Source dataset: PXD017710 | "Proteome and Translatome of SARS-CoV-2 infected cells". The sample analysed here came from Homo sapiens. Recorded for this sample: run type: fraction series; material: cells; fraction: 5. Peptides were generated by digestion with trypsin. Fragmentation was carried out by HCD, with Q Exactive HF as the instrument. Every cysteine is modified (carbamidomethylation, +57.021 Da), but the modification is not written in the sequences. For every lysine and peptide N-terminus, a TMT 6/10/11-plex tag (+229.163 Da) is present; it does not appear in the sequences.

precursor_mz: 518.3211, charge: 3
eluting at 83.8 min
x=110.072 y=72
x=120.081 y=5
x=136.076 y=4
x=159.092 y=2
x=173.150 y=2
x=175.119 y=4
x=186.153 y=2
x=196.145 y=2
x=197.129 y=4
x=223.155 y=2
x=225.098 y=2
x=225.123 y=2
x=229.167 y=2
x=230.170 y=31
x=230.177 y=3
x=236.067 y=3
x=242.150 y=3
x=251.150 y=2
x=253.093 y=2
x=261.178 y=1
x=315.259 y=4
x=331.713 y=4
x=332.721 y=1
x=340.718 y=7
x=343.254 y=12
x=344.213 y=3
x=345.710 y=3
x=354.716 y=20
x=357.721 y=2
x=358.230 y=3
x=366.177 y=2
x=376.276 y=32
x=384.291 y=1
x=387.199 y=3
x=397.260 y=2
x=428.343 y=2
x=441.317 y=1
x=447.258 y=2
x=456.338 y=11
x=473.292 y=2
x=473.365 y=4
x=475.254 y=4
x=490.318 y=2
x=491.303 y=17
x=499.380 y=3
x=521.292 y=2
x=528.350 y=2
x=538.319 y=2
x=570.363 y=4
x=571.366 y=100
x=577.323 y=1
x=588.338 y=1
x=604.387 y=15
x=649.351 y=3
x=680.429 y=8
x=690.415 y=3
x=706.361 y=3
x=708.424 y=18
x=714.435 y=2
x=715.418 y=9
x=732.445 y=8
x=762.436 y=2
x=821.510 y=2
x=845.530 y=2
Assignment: LLDHLQLDK (0.99)
Modifications: only the fixed ones; Precursor mass error: +1.6 ppm; Bond coverage: 8 of 8; Protein match: Maspardin (SPG21, Q9NZD8); Location: 94-102; Measured neutral mass: 1551.941 Da; Stretches of unproven order: none
Fragment annotation:
110.07	imm. H
223.16	internal HL-CO
225.10	internal DH-CO
230.17	whole tag
242.15	internal LQ
251.15	internal HL
253.09	internal DH
315.26	a_1
343.25	b_1
345.71	b_4-H2O²⁺
354.72	b_4²⁺
357.72	y_4-H2O²⁺
366.18	internal LDH
376.28	y_1
428.34	a_2
456.34	b_2
473.29	y_2-H2O
491.30	y_2
571.37	b_3
604.39	y_3
680.43	a_4
690.42	b_4-H2O
708.42	b_4
714.44	y_4-H2O
715.42	y_4-NH3
732.45	y_4
821.51	b_5
845.53	y_5